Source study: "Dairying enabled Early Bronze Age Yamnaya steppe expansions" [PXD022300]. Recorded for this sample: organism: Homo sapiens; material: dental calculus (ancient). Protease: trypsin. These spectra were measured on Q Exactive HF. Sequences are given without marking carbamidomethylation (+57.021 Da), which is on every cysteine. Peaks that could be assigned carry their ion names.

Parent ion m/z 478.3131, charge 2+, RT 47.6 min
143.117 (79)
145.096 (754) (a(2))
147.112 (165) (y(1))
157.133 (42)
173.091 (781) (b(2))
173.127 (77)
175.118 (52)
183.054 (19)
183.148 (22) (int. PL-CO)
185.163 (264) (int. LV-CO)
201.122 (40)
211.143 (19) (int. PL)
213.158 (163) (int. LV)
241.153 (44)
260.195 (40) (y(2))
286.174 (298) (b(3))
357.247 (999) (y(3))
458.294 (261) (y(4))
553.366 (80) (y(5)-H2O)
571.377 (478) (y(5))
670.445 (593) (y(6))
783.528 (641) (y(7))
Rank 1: TALVLTPLK - 99%
PTMs: none | Calculated mass: 954.6114 Da | Explained intensity: 94% | Bond coverage: 7 of 8 | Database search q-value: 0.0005 | Measured neutral mass: 954.612 Da | Order not fixed by the main ion series: T1-A2